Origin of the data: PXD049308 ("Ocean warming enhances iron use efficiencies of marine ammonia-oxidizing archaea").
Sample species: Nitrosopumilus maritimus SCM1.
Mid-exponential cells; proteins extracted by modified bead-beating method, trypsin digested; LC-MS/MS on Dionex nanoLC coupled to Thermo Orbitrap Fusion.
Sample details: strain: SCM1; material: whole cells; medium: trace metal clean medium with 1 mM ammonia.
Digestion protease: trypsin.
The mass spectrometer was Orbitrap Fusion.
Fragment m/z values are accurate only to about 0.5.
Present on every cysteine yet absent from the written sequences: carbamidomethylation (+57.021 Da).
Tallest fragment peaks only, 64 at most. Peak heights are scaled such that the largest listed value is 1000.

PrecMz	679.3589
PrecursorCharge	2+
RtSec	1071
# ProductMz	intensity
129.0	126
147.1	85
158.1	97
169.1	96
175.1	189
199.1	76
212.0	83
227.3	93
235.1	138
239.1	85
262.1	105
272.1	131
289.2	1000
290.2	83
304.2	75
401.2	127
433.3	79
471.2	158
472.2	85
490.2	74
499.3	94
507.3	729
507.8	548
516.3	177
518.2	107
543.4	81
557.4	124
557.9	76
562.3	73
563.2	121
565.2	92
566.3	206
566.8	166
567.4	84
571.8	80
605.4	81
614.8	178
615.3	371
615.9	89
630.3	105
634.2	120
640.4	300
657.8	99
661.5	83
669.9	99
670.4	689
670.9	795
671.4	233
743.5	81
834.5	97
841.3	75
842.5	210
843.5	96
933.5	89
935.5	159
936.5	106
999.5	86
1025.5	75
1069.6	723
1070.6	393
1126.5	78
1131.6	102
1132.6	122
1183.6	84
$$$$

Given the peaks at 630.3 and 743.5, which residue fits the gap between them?
Observed 113.2, residue mass 113.1, matched to leucine or isoleucine (L/I).

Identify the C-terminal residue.
It is arginine (R).

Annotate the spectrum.
y1 +R (175.1), y2 +N (289.2), y5 +LID (630.3), y6 +I (743.5), y7 +V (842.5), y10^2+ +RDD (614.8), b3 +ERD (401.2), b4 +D (516.3), b5 +V (615.3), b7 +IL (841.3), b9 +ID (1069.6), b10 +N (1183.6), y1-17 (158.1), y2-17 (272.1), y4-18 or b4-17 (499.3), precursor-18^2+ (670.4), y7 iso1 (843.5), b9 iso1 (1070.6)

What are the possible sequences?
ERDDVILIDNR (prob. 90%) / EDRDVILIDNR (prob. 5%)
These differ by one swap of neighbours.

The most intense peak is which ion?
Ion y2 is the peak at m/z 289.2: the last 2 residues (NR), charge 1+.

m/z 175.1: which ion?
The ion at m/z 175.1 is y1, corresponding to the last residue (R), charge 1+.

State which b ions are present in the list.
b3, b4, b5, b7, b9 and b10.